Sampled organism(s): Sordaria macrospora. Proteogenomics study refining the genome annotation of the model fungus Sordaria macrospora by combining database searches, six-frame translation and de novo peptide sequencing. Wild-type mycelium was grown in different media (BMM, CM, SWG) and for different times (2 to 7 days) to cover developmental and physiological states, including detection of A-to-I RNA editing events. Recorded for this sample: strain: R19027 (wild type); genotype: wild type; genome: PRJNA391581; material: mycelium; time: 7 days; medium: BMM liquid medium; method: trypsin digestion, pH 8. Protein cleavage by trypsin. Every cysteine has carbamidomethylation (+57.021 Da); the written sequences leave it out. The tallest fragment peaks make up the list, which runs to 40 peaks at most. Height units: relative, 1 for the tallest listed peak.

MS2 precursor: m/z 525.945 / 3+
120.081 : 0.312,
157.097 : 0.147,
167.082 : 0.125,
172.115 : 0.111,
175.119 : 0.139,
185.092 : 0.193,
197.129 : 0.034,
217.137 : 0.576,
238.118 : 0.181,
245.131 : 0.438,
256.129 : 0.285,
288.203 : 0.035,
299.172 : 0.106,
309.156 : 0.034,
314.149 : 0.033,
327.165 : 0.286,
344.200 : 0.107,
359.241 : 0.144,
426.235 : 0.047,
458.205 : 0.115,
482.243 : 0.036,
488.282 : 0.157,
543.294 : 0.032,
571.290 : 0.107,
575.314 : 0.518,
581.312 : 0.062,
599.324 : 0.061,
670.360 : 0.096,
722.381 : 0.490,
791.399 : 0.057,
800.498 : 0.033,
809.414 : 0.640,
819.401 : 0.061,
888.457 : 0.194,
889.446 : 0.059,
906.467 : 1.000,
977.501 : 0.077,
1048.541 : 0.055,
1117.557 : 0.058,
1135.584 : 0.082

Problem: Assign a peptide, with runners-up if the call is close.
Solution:
* MIVPSAAPSFSEALR	almost certain

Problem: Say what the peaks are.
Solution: 175.12 [y1], 288.20 [y2], 359.24 [y3], 488.28 [y4], 575.31 [y5], 722.38 [y6], 809.41 [y7], 906.47 [y8], 977.50 [y9], 1048.54 [y10], 245.13 [b2], 344.20 [b3], 599.32 [b6], 670.36 [b7], 791.40 [y7-H2O], 888.46 [y8-H2O], 889.45 [y8-NH3], 1117.56 [y11-H2O], 581.31 [b6-H2O], 217.14 [a2], 157.10 [int PS-CO], 167.08 [int PS-H2O], 185.09 [int PS], 197.13 [int VP], 238.12 [int PSA-H2O], 256.13 [int PSA], 327.17 [int PSAA], 120.08 [imm(F)]

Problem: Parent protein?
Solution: Enolase (SMACR_00379, A0A8S8ZQ61), residues 170 to 184.

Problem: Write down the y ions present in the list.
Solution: y1, y2, y3, y4, y5, y6, y7, y8, y9 and y10.

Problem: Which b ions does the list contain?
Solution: b2, b3, b6 and b7.